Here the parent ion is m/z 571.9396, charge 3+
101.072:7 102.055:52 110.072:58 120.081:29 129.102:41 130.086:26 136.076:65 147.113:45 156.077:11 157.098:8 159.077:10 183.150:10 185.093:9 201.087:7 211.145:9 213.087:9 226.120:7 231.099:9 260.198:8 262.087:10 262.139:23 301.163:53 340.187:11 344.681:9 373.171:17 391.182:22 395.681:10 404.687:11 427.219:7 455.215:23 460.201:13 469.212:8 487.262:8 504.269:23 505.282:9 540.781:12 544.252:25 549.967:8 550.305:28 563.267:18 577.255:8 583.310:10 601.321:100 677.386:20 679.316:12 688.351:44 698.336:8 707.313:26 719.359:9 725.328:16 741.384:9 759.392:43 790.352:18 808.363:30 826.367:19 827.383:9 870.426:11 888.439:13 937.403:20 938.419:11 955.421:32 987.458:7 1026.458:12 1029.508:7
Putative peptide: EFREYTEASPLEDK
Confidence: 0.99
Mass error: +4.4 ppm
Intensity explained: 75%
Cleavages seen: 10 of 13
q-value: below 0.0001
Source protein: Intermembrane lipid transfer protein VPS13A (Vps13a, Q5H8C4)
Residues: 2573-2586
Organism: Mus musculus
Precursor neutral mass: 1712.797 Da
Peak annotations:
601.321 y5
136.076 imm Y
301.163 y5++
102.055 a1
147.113 y1
688.351 y6
759.392 y7
129.102 y1-H2O
955.421 b7
808.363 b6-H2O
120.081 imm F
707.313 b5-H2O
130.086 y1-NH3
544.252 b4-H2O
455.215 PLED internal
504.269 y4
262.139 y2
391.182 y3
937.403 b7-H2O
826.367 b6
373.171 y3-H2O
725.328 b5
888.439 y8
1026.458 b8
340.187 PLE internal
870.426 y8-H2O
404.687 b6-H2O++
183.150 PL-CO internal
583.310 y5-H2O
159.077 AS internal
213.087 TE-H2O internal
741.384 y7-H2O
719.359 y12++
211.145 PL internal
231.099 TE internal
344.681 y6++
185.093 SP internal
157.098 SP-CO internal
469.212 b7-H2O++
427.219 SPLE internal
201.087 EA internal

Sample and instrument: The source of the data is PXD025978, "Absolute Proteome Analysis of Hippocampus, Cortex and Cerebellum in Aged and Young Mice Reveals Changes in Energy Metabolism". The material is from Mus musculus. Conditions of this sample: strain: C57BL/10J; extract: SDS lysate, MED FASP LysC and trypsin digest. Digest: trypsin. Recorded with HCD fragmentation (instrument: Q Exactive HF).